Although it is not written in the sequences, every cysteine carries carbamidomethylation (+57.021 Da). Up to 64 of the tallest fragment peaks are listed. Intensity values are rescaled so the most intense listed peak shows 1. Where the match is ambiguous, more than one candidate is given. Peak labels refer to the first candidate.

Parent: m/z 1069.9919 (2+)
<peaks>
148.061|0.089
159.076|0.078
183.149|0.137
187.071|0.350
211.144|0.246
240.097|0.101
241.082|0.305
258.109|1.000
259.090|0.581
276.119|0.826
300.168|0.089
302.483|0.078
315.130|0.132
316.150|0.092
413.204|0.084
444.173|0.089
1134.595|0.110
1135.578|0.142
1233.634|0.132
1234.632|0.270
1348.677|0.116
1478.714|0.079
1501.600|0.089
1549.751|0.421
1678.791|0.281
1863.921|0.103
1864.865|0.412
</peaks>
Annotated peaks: 148.061 [y1+ +E], 276.119 [y2+ +Q], 316.150 [b3+ +SDL], 413.204 [b4+ +P], 1348.677 [b13+], 258.109 [y2-H2O+], 259.090 [y2-NH3+], 444.173 [y4-H2O+], 159.076 [internal-EG-CO], 183.149 [internal-LP-CO], 187.071 [internal-EG], 211.144 [internal-LP], 315.130 [internal-GEQ]
Ranking:
  SDLPLLDTAHAVDEAEGEQE | 90%
Modified residues: none; Elemental formula: C89H139N23O38; Theoretical neutral mass: 2137.9651 Da; Mass error: +1.9 ppm; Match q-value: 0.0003; Protein: FHA domain-containing protein (MLI01_16220, A0A4Y4B950); Location: 217-236; Observed mass: 2137.969 Da; Order not fixed by the main ion series: S1-L3, L5-D13, E14-E18

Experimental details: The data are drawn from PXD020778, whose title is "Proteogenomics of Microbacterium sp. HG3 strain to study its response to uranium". Sample organism: Microbacterium sp. Sample conditions: strain: HG3. Protease used: trypsin. The mass spectrometer used for acquisition was Q Exactive HF.